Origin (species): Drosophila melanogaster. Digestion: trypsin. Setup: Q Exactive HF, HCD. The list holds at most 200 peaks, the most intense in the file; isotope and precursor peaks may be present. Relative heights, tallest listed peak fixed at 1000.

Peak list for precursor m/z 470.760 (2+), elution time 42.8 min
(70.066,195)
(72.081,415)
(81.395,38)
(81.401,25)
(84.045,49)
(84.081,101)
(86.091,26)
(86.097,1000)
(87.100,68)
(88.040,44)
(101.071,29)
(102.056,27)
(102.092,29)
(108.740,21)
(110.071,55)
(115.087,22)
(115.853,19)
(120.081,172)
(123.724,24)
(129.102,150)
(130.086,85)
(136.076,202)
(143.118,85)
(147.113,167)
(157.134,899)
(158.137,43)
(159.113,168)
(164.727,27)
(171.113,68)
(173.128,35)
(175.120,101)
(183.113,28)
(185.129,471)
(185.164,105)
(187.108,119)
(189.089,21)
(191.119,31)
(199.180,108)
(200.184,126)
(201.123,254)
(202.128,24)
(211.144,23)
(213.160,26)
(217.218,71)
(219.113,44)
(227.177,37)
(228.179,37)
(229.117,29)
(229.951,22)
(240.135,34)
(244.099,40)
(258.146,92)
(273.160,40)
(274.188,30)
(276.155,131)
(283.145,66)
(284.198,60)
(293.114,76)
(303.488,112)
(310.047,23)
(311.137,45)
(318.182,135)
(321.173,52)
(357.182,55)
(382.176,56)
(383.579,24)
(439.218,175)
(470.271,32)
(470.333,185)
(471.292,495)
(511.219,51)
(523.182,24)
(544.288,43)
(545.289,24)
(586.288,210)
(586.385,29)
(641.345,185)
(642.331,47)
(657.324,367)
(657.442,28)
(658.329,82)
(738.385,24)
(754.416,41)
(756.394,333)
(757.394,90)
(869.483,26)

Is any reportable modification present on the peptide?
Yes, list deamidation on Q7.

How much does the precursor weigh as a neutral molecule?
Taking the proton mass 1.00728 off the m/z and then multiplying by 2 gives 939.505 Da.

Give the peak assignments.
72.081	immonium V
84.081	immonium K-NH3
86.097	immonium L/I
87.100	immonium L/I isotope
120.081	immonium F
129.102	y1-H2O
130.086	y1-NH3
136.076	immonium Y
143.118	VA-CO internal
147.113	y1
157.134	a2
158.137	a2 isotope
171.113	VA internal
185.129	b2
185.164	LV-CO internal
191.119	AF-CO internal
213.160	LV internal
219.113	AF internal
258.146	y2-H2O
276.155	y2
283.145	FY-CO internal
284.198	b3
293.114	YQ(deam) internal
311.137	FY internal
318.182	VAF internal
382.176	AFY internal
439.218	y3
511.219	AFYQ(deam) internal
586.288	y4
657.324	y5
658.329	y5 isotope
756.394	y6
757.394	y6 isotope
869.483	y7

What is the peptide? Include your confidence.
ALVAFYQ(deam)K, probability 99%

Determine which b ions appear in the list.
b2 and b3.

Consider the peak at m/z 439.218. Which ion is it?
The ion at m/z 439.218 is y3, corresponding to the last 3 residues (YQK), charge 1+.

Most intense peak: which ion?
At m/z 86.097: immonium L/I, corresponding to the immonium ion of leucine or isoleucine.